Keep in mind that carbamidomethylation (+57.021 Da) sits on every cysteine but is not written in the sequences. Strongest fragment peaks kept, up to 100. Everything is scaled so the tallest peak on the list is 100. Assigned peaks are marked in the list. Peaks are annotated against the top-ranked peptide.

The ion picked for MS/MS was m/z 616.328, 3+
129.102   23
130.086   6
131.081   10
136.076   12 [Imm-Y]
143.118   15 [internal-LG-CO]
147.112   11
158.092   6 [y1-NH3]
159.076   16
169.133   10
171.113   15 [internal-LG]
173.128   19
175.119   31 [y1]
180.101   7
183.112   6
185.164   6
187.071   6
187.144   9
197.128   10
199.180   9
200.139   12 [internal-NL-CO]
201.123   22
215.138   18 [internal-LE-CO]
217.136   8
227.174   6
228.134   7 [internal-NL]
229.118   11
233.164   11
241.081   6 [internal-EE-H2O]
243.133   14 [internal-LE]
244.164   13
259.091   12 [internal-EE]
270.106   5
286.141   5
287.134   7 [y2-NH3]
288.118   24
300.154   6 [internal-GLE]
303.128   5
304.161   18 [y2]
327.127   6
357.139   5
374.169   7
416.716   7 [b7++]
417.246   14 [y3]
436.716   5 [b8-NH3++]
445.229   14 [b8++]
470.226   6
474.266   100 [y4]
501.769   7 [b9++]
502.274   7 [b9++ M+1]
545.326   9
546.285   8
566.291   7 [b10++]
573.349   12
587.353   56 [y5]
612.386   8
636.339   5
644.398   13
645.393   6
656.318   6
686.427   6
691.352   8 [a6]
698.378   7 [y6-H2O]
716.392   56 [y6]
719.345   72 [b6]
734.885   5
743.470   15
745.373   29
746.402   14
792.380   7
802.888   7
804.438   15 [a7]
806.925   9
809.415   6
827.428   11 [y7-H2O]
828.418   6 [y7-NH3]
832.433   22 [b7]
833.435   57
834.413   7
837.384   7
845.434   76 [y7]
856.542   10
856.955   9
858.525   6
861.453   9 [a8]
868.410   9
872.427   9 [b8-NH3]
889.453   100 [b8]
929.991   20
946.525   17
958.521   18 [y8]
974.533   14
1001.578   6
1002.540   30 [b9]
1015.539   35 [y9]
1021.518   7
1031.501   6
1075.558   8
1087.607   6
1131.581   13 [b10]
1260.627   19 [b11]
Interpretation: RPYTSNLGLEEIGIER (high, 99%)
Modifications: none
Chemical formula: C80H131N23O27
Protein: Dihydrolipoyl dehydrogenase (A0A7M7G3F1)
Organism: Nasonia vitripennis
Measured neutral mass: 1845.962 Da
Order taken from the database: R1-N6
Looks chimeric with: TSNALVVGEVLK (2+, m/z 615.36): y1 147.11, b3 303.13, b4 374.17, y5 545.33, y6 644.40, y7 743.47

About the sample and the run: Species: Nasonia vitripennis. Cleaved with trypsin. Measurements were performed with Q Exactive HF as the instrument.